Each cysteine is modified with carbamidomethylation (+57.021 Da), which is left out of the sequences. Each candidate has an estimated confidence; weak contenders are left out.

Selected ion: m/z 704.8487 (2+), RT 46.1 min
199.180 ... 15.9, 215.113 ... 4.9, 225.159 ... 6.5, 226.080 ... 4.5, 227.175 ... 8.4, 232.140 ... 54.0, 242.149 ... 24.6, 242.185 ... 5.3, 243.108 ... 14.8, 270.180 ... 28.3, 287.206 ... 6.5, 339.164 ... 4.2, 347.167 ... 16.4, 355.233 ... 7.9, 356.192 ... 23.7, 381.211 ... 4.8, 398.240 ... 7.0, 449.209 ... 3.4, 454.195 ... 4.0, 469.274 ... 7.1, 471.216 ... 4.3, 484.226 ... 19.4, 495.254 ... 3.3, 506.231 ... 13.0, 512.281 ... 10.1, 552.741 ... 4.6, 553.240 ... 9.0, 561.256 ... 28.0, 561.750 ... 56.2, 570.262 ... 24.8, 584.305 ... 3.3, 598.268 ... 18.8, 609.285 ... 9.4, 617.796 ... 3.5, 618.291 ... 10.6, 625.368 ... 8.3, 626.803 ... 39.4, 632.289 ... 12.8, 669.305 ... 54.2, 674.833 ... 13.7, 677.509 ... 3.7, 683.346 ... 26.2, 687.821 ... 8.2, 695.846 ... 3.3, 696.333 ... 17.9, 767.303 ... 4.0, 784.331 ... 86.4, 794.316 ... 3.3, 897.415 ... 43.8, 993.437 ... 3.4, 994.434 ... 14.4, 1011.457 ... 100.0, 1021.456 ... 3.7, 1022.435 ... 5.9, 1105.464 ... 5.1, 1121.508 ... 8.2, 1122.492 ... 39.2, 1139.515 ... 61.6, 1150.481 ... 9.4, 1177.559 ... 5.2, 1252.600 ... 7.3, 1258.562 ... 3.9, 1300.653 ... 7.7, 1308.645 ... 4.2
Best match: (carb)-LIQNLDANHDGR
Estimated confidence: firm
Chemical formula: C57H93N21O21 | Bond coverage: 11 of 11 | From protein: Protein S100-A16 (S100A16, Q96FQ6) | Order not shown by the fragments: none
Peak annotations:
* 232.140 = y2+ +GR
* 347.167 = y3+ +D
* 484.226 = y4+ +H
* 598.268 = y5+ +N
* 669.305 = y6+ +A
* 784.331 = y7+ +D
* 897.415 = y8+ +L
* 449.209 = y8++
* 1011.457 = y9+ +N
* 506.231 = y9++
* 1139.515 = y10+ +Q
* 570.262 = y10++
* 1252.600 = y11+ +I
* 626.803 = y11++
* 270.180 = b2+ +(carb)-LI
* 398.240 = b3+ +Q
* 512.281 = b4+ +N
* 625.368 = b5+ +L
* 1177.559 = b10+
* 617.796 = b11++ +G
* 215.113 = y2-NH3+
* 767.303 = y7-NH3+
* 994.434 = y9-NH3+
* 1121.508 = y10-H2O+
* 1122.492 = y10-NH3+
* 561.256 = y10-H2O++
* 561.750 = y10-NH3++
* 618.291 = y11-NH3++
* 381.211 = b3-NH3+
* 495.254 = b4-NH3+
* 609.285 = b11-NH3++
* 242.185 = a2+
* 695.846 = prec-H2O++
* 696.333 = prec-NH3++
* 242.149 = int IQ
* 243.108 = int QN
* 356.192 = int IQN
* 469.274 = int IQNL
* 471.216 = int QNLD

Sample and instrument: Sampled organism(s): Homo sapiens. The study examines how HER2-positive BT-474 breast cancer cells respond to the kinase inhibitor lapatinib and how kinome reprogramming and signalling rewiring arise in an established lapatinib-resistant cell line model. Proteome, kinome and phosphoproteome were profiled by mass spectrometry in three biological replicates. Sample conditions: strain: BT-474; material: cultured breast cancer cells; extract: full proteome, hydrophilic strong anion exchange fractionation; fraction: 9. Protein cleavage by trypsin. Note that fragmentation was by HCD.